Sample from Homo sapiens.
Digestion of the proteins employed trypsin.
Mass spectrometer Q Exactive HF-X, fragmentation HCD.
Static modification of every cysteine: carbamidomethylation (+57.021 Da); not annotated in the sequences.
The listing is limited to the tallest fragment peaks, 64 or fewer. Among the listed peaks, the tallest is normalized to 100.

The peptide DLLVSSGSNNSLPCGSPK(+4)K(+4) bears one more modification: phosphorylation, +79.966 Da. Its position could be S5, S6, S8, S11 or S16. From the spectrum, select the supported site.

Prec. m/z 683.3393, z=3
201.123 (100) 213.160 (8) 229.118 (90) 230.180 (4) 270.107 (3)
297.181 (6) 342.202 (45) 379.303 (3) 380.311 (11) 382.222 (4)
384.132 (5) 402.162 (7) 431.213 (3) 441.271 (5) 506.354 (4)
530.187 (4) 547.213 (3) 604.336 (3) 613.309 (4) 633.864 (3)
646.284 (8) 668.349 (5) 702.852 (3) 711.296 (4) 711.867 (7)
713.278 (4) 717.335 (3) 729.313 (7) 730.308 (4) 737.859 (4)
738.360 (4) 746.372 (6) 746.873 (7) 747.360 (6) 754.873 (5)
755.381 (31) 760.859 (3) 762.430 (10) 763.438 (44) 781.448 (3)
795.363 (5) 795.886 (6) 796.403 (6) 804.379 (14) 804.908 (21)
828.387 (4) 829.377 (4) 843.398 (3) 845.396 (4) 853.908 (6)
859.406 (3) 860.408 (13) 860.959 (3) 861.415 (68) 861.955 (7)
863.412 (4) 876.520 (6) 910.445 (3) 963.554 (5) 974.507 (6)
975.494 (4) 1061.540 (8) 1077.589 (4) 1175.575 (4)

Result: site S16, DLLVSSGSNNSLPCGS(ph)PK(+4)K(+4). Evidence: y7++ at 431.213, y7+ at 861.415 and y8+ at 974.507. Fits S16. Does not fit S11. The modification must be on S16, not on S8, to fit y7+ at 861.415, y8+ at 974.507 and y9+ at 1061.540. Supporting ion data: y7+ at 861.415, y8+ at 974.507 and y9+ at 1061.540. Fit: S16, not S6.

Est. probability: 99%
Labelled peaks:
ion	m/z
a2+	201.123
int LV	213.160
b2+	229.118
int PK(+4)	230.180
b3+	342.202
y3+	380.311
y7-H3PO4++	382.222
y7++	431.213
b4+	441.271
y5-H3PO4+	506.354
y5+	604.336
y13-H3PO4++	668.349
y14-H3PO4++	711.867
y13++	717.335
y15-H3PO4++	755.381
y14++	760.859
y7-H3PO4+	763.438
y15-H2O++	795.363
y15++	804.379
y16-H3PO4++	804.908
y7-H2O+	843.398
y16-NH3++	845.396
y16++	853.908
y7+	861.415
y8-H3PO4+	876.520
y17++	910.445
y9-H3PO4+	963.554
y8+	974.507
y9+	1061.540
y10-H3PO4+	1077.589
y10+	1175.575